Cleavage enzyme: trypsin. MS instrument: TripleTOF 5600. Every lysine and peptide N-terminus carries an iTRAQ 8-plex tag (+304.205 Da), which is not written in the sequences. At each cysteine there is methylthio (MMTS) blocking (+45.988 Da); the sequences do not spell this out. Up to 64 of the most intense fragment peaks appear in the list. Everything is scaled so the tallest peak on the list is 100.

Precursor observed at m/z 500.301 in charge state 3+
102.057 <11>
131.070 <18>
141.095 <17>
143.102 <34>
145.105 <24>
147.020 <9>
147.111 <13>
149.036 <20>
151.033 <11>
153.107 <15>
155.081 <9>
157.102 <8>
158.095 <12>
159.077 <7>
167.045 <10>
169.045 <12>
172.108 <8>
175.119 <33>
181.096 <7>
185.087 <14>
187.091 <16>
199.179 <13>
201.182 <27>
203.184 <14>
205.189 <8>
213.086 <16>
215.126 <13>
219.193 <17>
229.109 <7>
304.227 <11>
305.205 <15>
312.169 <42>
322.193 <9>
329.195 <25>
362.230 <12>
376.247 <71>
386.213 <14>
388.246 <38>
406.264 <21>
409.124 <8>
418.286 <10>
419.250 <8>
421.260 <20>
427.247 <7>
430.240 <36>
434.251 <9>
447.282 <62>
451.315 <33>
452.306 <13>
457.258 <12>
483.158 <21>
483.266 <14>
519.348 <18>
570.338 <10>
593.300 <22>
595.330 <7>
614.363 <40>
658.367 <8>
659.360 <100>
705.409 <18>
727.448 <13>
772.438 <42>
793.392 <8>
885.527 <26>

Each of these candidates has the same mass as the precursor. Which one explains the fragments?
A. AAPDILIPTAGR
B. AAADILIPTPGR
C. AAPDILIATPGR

Answer C: AAPDILIATPGR. b and y ions matched: 8 for A, 5 for B and 10 for C.

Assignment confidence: 0.99
Fragment ions:
  155.08 internal PG
  158.10 y1-NH3
  175.12 y1
  213.09 internal PD
  312.17 y3-NH3
  329.20 y3
  376.25 b1
  430.24 y4
  447.28 b2
  483.27 y5-H2O
  614.36 y6
  659.36 b4
  727.45 y7
  772.44 b5
  885.53 b6